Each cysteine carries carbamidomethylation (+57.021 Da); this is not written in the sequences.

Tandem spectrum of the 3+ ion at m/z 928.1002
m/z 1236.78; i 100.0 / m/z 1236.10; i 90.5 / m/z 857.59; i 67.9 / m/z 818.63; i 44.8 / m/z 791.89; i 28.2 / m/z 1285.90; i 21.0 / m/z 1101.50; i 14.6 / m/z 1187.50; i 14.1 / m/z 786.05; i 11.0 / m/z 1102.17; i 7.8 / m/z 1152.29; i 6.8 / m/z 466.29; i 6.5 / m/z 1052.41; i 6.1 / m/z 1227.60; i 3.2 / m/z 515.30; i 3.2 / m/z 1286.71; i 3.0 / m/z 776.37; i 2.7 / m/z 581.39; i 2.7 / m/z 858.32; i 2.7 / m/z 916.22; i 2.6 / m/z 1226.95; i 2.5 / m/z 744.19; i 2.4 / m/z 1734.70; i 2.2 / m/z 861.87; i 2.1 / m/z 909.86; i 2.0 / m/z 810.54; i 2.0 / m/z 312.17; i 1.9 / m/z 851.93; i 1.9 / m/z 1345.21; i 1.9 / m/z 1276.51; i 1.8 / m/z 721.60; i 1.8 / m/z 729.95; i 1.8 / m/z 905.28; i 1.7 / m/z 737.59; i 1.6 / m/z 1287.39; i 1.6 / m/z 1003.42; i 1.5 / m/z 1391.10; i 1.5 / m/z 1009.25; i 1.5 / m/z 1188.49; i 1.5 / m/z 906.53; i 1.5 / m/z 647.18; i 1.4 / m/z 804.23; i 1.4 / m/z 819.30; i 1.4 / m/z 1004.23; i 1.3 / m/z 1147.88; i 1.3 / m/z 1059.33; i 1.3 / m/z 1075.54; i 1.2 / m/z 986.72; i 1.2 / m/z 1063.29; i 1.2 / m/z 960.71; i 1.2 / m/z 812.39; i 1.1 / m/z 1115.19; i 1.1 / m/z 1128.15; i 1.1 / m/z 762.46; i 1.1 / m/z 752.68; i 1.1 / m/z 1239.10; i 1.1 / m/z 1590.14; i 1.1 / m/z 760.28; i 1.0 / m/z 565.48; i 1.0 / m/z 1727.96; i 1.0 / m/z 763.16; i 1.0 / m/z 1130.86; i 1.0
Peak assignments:
776.37: y6
515.30: y9²⁺
1734.70: y14
1101.50: y19²⁺
1152.29: y20²⁺
1285.90: y23²⁺
857.59: y23³⁺
581.39: b6
1052.41: y19-H3PO4²⁺
818.63: y22-H2O³⁺ or y14-H3PO4²⁺
1187.50: y21²⁺ or b23-H3PO4²⁺
1236.10: y22²⁺ or b23²⁺
Sequence: LVVPATPVVGDDYLFS[Phospho]PGVET[Phospho]PGHR
Confidence in the match: 0.75
Competing matches: LVVPATPVVGDDY[Phospho]LFSPGVET[Phospho]PGHR (confidence 0.20)
The site of the modification is ambiguous.
Measured neutral mass: 2781.279 Da

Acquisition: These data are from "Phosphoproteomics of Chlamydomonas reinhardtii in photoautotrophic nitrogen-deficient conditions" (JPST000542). Digestion enzyme: trypsin. The mass spectrometer was LTQ Orbitrap. Expect fragment mass errors of up to 0.5 m/z.